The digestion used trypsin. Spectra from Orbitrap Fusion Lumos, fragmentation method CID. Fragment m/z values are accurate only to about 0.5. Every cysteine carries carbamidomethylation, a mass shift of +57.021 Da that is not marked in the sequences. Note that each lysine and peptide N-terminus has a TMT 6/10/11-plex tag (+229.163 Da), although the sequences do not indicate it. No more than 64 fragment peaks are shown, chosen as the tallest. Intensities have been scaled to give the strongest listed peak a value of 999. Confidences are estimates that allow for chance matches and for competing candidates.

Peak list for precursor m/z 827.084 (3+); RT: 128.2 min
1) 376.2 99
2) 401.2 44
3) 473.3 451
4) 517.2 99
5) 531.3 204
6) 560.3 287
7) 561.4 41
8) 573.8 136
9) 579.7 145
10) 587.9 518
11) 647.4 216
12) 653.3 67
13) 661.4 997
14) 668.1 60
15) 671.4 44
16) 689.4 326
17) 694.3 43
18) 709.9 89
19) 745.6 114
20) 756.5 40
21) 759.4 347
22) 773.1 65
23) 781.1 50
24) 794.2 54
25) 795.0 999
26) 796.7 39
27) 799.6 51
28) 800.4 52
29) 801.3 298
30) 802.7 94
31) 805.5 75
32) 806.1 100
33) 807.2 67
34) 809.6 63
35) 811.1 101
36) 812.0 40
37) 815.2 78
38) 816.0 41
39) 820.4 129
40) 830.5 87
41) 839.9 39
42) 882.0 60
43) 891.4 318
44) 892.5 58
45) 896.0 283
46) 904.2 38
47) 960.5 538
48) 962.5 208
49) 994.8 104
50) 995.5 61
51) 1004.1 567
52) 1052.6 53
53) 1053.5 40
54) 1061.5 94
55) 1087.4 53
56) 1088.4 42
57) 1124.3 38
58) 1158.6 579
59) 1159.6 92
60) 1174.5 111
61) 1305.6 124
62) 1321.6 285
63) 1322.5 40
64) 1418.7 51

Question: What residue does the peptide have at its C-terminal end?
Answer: It is lysine (K).

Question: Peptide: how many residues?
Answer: Its length is 17 residues.

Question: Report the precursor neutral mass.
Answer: That works out to 2478.230 Da: (m/z − 1.00728) × 3.

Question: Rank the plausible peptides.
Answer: CCNHPYLFPVAAMESPK, 99%

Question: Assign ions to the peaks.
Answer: 376.2 = y1+ | 473.3 = y2+ | 560.3 = y3+ | 689.4 = y4+ | 820.4 = y5+ | 891.4 = y6+ | 962.5 = y7+ | 1158.6 = y9+ | 579.7 = y9++ | 1305.6 = y10+ | 653.3 = y10++ | 839.9 = y13++ | 801.3 = b4+ | 401.2 = b4++ | 1174.5 = b7+ | 587.9 = b7++ | 1321.6 = b8+ | 661.4 = b8++ | 1418.7 = b9+ | 759.4 = b10++ | 795.0 = b11++ | 830.5 = b12++ | 896.0 = b13++ | 960.5 = b14++ | 1004.1 = b15++ | 1052.6 = b16++ | 671.4 = y4-H2O+ | 994.8 = b15-H2O++ | 531.3 = y8++ or b6++ | 709.9 = y11++ or b9++ | 1061.5 = b6+ or y8+ | 561.4 = y3+ 13C | 892.5 = y6+ 13C | 1159.6 = y9+ 13C | 1322.5 = b8+ 13C

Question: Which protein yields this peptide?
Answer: Chromodomain-helicase-DNA-binding protein 3 (CHD3, Q12873), residues 1028 to 1044.

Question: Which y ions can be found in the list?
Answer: y1, y2, y3, y4, y5, y6, y7, y9, y10 and y13.